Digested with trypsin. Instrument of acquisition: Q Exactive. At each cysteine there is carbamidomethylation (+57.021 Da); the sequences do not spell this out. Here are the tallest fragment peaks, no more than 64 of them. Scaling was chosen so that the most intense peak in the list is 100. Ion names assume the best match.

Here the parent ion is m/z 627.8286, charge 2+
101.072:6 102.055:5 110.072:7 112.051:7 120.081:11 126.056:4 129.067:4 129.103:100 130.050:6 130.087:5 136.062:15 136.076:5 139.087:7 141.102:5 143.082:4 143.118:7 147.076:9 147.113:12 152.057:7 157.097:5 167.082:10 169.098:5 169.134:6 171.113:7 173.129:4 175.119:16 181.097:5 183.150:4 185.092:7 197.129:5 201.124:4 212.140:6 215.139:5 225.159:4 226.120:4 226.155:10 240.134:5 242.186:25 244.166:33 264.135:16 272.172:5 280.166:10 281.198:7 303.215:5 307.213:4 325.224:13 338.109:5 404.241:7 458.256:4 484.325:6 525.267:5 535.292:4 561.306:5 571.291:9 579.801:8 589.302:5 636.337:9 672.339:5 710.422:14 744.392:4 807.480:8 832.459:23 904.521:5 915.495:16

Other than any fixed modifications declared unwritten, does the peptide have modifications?
Yes, this peptide has phosphorylation on T3.

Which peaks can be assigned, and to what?
- y1, 147.113
- y2, 244.166
- y5, 535.292
- y6, 636.337
- y8, 832.459
- y10^2+, 571.291
- b2, 242.186
- y1-18, 129.103
- y1-17, 130.087
- y2-18, 226.155
- y9-98, 915.495
- y9-98^2+, 458.256
- b2-17, 225.159
- b3-98, 325.224
- internal PVTSGF, 589.302
- immonium F, 120.081

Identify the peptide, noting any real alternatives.
IKT[+79.9663]PVTSGFPK
How sure: 0.99

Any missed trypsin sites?
No cut occurred after K2, so the count is 1.

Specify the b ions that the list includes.
b2.